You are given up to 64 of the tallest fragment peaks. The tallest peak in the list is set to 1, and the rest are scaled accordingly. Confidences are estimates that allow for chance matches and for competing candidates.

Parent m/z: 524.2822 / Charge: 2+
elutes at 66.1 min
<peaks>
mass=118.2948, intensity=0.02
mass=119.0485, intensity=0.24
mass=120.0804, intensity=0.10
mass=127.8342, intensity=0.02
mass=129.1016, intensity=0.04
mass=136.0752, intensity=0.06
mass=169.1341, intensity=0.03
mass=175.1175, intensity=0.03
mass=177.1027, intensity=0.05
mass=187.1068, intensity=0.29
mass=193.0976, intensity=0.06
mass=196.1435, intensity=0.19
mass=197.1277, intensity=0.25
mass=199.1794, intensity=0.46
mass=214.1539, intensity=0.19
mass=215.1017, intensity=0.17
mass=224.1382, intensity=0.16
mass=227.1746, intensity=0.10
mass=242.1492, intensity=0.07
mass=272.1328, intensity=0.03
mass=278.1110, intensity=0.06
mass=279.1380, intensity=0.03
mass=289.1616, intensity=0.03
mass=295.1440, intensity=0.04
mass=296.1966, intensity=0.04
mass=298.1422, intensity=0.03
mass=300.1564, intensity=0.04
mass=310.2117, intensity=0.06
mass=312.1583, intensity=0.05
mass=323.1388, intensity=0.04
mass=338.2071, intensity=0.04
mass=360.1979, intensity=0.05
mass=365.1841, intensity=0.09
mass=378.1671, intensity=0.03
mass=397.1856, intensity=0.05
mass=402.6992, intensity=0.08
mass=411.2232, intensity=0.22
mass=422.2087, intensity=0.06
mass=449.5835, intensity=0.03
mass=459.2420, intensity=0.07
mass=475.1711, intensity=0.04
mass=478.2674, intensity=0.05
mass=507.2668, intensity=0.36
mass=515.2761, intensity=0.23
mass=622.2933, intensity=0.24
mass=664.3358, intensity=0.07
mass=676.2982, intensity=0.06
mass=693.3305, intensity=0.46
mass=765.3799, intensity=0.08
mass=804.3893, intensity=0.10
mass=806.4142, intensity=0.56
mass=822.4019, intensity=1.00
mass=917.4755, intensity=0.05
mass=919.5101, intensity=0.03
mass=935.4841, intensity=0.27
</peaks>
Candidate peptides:
* QLIADFANR: 99%
Modifications: none | Molecular formula: C46H74N14O14 | Calculated monoisotopic mass: 1046.5509 Da | Share of listed intensity explained: 36% | Bond coverage: 7 of 8 | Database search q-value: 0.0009 | Precursor neutral mass: 1046.550 Da | Stretches of unproven order: Q1-L2
Annotated peaks: 120.08 (F immonium), 175.12 (y1), 214.15 (a2), 224.14 (b2-H2O), 242.15 (b2), 272.13 (y2-NH3), 289.16 (y2), 300.16 (IAD internal), 338.21 (b3-NH3), 360.20 (y3), 507.27 (y4), 515.28 (prec-H2O++), 622.29 (y5), 676.30 (y6-NH3), 693.33 (y6), 806.41 (y7)

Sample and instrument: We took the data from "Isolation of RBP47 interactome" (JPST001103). Organism: Arabidopsis thaliana. Sample details: material: leaf; extract: anti-GFP immunoprecipitate, on-bead tryptic digest. The proteins underwent trypsin digestion. Mass spectrometer used: LTQ Orbitrap.